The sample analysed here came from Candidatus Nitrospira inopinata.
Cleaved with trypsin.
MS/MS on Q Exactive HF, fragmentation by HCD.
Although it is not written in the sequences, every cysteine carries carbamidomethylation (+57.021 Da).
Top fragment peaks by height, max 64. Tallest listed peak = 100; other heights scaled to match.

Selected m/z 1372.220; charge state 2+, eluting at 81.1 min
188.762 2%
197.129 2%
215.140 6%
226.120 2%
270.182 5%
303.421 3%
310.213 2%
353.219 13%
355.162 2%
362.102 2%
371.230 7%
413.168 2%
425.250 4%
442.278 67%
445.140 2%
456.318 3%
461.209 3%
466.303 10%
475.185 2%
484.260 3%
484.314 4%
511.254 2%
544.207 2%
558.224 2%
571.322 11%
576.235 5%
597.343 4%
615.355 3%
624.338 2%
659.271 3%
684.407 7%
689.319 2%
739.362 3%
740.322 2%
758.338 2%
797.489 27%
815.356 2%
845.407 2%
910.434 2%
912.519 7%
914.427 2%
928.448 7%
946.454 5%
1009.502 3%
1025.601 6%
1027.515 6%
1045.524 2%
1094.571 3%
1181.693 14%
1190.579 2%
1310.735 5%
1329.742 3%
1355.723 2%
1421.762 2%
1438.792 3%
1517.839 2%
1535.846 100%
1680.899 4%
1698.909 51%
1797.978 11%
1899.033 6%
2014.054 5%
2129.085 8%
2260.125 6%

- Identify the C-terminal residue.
  It is arginine (R).

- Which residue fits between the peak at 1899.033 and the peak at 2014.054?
  A residue mass of 115.027, that of aspartate (D), matches the observed gap of 115.021.

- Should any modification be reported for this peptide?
  No reportable modification.

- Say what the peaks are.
  197.129  int LT-18
215.140  int LT
226.120  int PQ
270.182  b3
353.219  b4-18
355.162  int PQE
362.102  int MDD
371.230  b4
425.250  y4-17
442.278  y4
456.318  a5
461.209  int TLMD
466.303  b5-18
475.185  int LMDD
484.314  b5
511.254  int PQEGV
571.322  y5
597.343  b6-18
615.355  b6
624.338  int PQEGVL
684.407  y6
797.489  y7
845.407  b8
912.519  y8
928.448  b9-18
946.454  b9
1025.601  y9
1027.515  b10-18
1045.524  b10
1181.693  y11
1190.579  b11-18
1310.735  y12
1421.762  y13-17
1438.792  y13
1517.839  y14-18
1535.846  y14
1680.899  y15-18
1698.909  y15
1797.978  y16
1899.033  y17
2014.054  y18
2129.085  y19
2260.125  y20

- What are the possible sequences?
  GVLTLMDDTVYPQEGVLDLLEPGLR
Match probability: 99%

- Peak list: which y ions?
  y4, y5, y6, y7, y8, y9, y11, y12, y13, y14, y15, y16, y17, y18, y19 and y20.

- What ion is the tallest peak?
  The identity of the m/z 1535.846 peak is y14: the last 14 residues (PQEGVLDLLEPGLR), charge 1+.

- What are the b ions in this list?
  b3, b4, b5, b6, b8, b9 and b10.